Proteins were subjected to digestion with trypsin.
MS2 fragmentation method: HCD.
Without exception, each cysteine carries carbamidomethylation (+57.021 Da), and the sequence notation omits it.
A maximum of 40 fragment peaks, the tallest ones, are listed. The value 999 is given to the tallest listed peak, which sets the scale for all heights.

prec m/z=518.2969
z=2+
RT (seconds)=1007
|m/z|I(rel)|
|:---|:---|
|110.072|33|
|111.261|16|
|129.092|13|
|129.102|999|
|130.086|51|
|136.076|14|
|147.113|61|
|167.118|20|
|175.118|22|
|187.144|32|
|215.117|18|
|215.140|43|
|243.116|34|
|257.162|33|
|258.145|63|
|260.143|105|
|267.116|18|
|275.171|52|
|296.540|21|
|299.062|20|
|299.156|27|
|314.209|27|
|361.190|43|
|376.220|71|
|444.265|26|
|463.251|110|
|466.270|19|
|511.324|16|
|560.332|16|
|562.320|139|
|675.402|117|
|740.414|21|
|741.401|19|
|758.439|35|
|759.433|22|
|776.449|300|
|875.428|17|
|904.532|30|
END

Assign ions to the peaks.
147.113,y1 +K
275.171,y2 +Q
376.220,y3 +T
463.251,y4 +S
562.320,y5 +V
675.402,y6 +I
776.449,y7 +T
260.143,b2 +MK
361.190,b3 +T
129.102,y1-18
130.086,y1-17
257.162,y2-18
258.145,y2-17
758.439,y7-18
444.265,y8-17^2
243.116,b2-17
187.144,int(TI-28)
215.140,int(TI)
314.209,int(TIV)

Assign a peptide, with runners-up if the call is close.
MKTIVSTQK [high, 99%]

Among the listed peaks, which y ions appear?
y1, y2, y3, y4, y5, y6 and y7.